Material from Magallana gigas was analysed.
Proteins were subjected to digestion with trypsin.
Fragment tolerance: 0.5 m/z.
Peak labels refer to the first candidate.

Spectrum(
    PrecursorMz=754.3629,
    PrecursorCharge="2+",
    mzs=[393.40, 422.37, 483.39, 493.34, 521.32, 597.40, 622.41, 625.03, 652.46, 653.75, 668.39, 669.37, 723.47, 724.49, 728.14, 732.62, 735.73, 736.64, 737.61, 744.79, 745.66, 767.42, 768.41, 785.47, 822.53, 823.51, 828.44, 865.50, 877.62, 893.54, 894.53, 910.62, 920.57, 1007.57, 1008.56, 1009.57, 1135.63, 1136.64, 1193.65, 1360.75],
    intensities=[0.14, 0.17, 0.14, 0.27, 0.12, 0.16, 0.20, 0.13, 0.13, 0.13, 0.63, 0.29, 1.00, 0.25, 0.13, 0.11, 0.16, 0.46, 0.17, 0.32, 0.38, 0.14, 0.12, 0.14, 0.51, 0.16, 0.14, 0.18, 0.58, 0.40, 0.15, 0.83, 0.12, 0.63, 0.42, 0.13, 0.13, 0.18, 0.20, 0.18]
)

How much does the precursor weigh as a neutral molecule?
With 1.00728 as the proton mass, (m/z − 1.00728) × 2 = 1506.711 Da.

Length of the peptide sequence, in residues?
13 residues.

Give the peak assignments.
{"y6": 723.47, "b6-18": 668.39, "y9": 1007.57, "y7": 822.53, "y9 13C": 1008.56, "y8": 893.54, "p-18^2": 745.66, "y4": 493.34, "y6 13C": 724.49, "y10": 1193.65, "y5": 622.41, "y12-18": 1360.75, "y3": 422.37, "y7 13C": 823.51, "b5-18 or y10^2": 597.40, "y8 13C": 894.53, "b7-18": 767.42, "b7": 785.47, "b4-18": 483.39, "y11-18^2": 652.46}

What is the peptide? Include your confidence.
EGQWNAVTEAFQK
Confidence: near certain